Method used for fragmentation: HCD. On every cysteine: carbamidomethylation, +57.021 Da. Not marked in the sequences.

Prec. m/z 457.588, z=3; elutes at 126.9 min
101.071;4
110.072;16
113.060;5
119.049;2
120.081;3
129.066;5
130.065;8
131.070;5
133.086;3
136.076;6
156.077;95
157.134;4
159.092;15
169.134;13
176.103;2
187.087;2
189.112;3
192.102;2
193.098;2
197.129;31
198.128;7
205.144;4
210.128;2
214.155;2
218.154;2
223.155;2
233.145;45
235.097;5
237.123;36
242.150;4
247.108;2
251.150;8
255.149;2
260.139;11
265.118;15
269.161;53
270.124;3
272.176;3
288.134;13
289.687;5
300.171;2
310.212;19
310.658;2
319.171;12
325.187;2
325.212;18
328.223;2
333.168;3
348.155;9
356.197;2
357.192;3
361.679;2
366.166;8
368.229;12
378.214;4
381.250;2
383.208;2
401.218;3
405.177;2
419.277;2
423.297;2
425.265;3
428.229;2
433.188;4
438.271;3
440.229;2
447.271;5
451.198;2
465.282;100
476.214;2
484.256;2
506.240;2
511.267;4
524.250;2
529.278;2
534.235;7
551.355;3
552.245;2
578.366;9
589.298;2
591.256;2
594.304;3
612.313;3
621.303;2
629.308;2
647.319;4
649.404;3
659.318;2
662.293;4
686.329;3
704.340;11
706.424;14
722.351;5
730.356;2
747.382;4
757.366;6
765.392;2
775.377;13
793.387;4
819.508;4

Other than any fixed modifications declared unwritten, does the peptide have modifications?
The answer is no.

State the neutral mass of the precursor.
(m/z − 1.00728) × 3 = 1369.742 Da.

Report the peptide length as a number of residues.
Residue count: 12.

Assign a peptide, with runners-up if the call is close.
TYTWLGALPVLH
ID confidence: 99%
Alternative assignments: none close

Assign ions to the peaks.
* 156.077 = y1
* 269.161 = y2
* 368.229 = y3
* 465.282 = y4
* 233.145 = y4 2+
* 578.366 = y5
* 289.687 = y5 2+
* 649.404 = y6
* 706.424 = y7
* 819.508 = y8
* 265.118 = b2
* 366.166 = b3
* 552.245 = b4
* 722.351 = b6
* 793.387 = b7
* 251.150 = y2-H2O
* 447.271 = y4-H2O
* 247.108 = b2-H2O
* 348.155 = b3-H2O
* 534.235 = b4-H2O
* 647.319 = b5-H2O
* 704.340 = b6-H2O
* 775.377 = b7-H2O
* 237.123 = a2
* 524.250 = a4
* 765.392 = a7
* 101.071 = int GA-CO
* 129.066 = int GA
* 169.134 = int PV-CO
* 197.129 = int PV
* 242.150 = int LGA
* 260.139 = int TW-CO
* 270.124 = int TW-H2O
* 272.176 = int WL-CO
* 288.134 = int TW
* 300.171 = int WL
* 310.212 = int LPV
* 357.192 = int WLG
* 381.250 = int ALPV
* 383.208 = int TWL-H2O
* 401.218 = int TWL
* 423.297 = int LPVL
* 428.229 = int WLGA
* 433.188 = int YTW-H2O
* 451.198 = int YTW
* 110.072 = Imm-H
* 136.076 = Imm-Y
* 159.092 = Imm-W